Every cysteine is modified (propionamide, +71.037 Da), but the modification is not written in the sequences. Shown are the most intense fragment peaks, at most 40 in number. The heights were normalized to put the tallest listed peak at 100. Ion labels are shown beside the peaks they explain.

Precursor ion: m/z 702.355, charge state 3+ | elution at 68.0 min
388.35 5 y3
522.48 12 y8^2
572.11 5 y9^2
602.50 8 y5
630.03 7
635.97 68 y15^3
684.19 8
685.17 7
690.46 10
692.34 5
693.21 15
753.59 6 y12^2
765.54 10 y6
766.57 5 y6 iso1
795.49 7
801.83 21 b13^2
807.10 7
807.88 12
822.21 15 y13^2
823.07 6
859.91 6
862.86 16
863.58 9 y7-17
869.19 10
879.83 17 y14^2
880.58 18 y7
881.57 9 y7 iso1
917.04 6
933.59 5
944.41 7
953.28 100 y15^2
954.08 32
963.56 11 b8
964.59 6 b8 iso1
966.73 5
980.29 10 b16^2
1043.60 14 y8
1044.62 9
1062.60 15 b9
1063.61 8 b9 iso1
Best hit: SIFDHSYLVYDYVDKIK
Probability: 99%
Monoisotopic mass: 2104.0517 Da; Intensity explained: 67%; Bonds covered: 12 of 16; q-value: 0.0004; Neutral mass: 2104.043 Da; Order taken from the database: S1-I2, S6-L8, K15-I16

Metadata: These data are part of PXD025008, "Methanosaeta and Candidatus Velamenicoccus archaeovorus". Conditions of this sample: run type: fraction series; organism: Methanosaeta and Candidatus Velamenicoccus archaeovorus (enrichment culture); material: cells; medium: methanogenic medium with limonene as carbon source; fraction: gel slice 10. The enzyme used for digestion was trypsin. The instrument was LTQ Orbitrap Velos, and the fragmentation method was CID. The fragment scans are low resolution (about ±0.5 m/z).